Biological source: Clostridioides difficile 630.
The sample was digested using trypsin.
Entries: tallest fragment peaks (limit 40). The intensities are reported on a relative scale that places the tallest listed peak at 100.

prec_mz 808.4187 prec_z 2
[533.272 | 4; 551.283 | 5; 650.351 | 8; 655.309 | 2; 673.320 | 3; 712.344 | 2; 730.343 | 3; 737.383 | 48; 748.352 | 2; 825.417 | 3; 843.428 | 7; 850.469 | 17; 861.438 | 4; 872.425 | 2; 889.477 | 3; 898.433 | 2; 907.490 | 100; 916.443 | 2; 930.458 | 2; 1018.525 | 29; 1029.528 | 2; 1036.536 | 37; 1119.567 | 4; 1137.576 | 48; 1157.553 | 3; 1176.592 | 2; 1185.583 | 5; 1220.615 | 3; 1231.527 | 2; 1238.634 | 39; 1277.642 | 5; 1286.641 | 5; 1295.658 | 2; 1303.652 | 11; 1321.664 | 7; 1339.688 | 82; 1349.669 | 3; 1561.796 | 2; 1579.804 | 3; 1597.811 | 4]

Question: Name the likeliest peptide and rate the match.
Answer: IYTTTEGLSVEQFK
Conf.: 99%

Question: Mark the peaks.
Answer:
- 533.272: y4-H2O
- 551.283: y4
- 650.351: y5
- 737.383: y6
- 748.352: b7-H2O
- 850.469: y7
- 861.438: b8-H2O
- 889.477: y8-H2O
- 907.490: y8
- 1018.525: y9-H2O
- 1036.536: y9
- 1119.567: y10-H2O
- 1137.576: y10
- 1176.592: b11-H2O
- 1220.615: y11-H2O
- 1238.634: y11
- 1321.664: y12-H2O
- 1339.688: y12

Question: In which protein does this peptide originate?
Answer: Uncharacterized protein (CD630_26871, F3Y5V5), residues 24 to 37.